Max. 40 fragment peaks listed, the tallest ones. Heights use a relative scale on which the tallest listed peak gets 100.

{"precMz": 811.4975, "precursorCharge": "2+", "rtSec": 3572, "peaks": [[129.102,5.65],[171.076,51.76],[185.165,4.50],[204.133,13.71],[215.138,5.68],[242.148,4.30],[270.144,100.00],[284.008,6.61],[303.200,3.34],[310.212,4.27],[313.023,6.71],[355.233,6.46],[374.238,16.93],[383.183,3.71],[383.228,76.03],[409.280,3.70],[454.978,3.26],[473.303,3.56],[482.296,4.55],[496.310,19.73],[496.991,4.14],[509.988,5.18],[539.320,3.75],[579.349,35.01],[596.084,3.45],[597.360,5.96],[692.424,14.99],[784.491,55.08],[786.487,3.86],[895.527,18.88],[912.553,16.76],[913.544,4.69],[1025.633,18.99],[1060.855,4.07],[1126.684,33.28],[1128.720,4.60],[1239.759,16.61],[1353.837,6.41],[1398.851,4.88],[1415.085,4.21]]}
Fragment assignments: {"y1-H2O": 129.10, "b1": 171.08, "y2": 204.13, "int(LT)": 215.14, "a2": 242.15, "b2": 270.14, "y3": 303.20, "a3": 355.23, "y4": 374.24, "b3": 383.23, "y5": 473.30, "int(PTLVA)": 482.30, "b4": 496.31, "b5-H2O": 579.35, "b5": 597.36, "b6-H2O": 692.42, "y8": 784.49, "y9-NH3": 895.53, "y9": 912.55, "y10": 1025.63, "y11": 1126.68, "y12": 1239.76}
Likeliest peptide: (+42.01)-QVILTLQPTLVAVGK
Probability: 0.99
Mods: acetylation on the N-terminus
Elemental formula: C75H132N18O21
Calculated monoisotopic mass: 1620.9814 Da
Mass error: -0.6 ppm
Protein: Intercellular adhesion molecule 2 (ICAM2, P13598)
Location: 114-128
Residues whose order the peaks leave open: P8-L10, G14-K15

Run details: The sample was obtained from Homo sapiens. Cleaved with trypsin. These are HCD spectra.